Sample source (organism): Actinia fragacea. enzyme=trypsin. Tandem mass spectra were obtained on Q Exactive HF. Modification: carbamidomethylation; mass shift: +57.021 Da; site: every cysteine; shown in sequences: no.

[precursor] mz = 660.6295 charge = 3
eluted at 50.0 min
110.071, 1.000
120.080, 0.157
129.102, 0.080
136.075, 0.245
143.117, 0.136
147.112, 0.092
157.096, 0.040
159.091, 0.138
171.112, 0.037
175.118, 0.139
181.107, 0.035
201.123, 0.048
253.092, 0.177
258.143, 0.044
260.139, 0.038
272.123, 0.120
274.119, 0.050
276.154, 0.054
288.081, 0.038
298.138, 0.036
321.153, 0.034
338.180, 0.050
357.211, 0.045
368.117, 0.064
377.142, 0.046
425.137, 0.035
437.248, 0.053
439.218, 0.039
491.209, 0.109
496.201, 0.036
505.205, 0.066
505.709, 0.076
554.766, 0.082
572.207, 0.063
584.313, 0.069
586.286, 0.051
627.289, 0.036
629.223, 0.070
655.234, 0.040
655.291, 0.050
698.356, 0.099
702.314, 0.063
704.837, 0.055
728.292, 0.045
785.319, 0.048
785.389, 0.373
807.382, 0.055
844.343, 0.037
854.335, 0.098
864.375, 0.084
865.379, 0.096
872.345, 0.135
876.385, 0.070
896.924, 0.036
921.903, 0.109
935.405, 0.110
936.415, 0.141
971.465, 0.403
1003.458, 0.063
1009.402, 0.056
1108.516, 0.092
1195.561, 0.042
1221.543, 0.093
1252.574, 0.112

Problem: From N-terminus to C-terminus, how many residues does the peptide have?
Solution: The peptide has 17 residues.

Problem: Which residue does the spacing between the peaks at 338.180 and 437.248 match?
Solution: The separation is 99.068, consistent with valine (V) at residue mass 99.068.

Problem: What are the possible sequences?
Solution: HDDGFGVGSHWSNFVYR (confidence 99%)

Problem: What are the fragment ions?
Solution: 110.071 (immonium H) | 120.080 (immonium F) | 129.102 (int GV-CO) | 136.075 (immonium Y) | 157.096 (int GV) | 159.091 (immonium W) | 175.118 (y1) | 253.092 (b2) | 288.081 (int DDG) | 321.153 (y2-NH3) | 338.180 (y2) | 368.117 (b3) | 377.142 (int DGFG) | 425.137 (b4) | 437.248 (y3) | 496.201 (b10-H2O++) | 505.205 (b10++) | 505.709 (b10++ isotope) | 554.766 (y8++) | 572.207 (b5) | 584.313 (y4) | 629.223 (b6) | 698.356 (y5) | 704.837 (y12++) | 728.292 (b7) | 785.319 (b8) | 785.389 (y6) | 854.335 (b9-H2O) | 872.345 (b9) | 921.903 (y16++) | 971.465 (y7) | 1009.402 (b10) | 1108.516 (y8) | 1195.561 (y9) | 1252.574 (y10)

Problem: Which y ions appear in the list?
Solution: y1, y2, y3, y4, y5, y6, y7, y8, y9, y10, y12 and y16.

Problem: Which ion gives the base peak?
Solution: The peak at m/z 110.071 is the ion immonium H, which here means the immonium ion of histidine.

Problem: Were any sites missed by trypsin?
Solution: The peptide contains none.

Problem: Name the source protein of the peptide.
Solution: Uncharacterized protein LOC116289070 (LOC116289070, A0A6P8H8J2, Actinia tenebrosa), residues 207 to 223.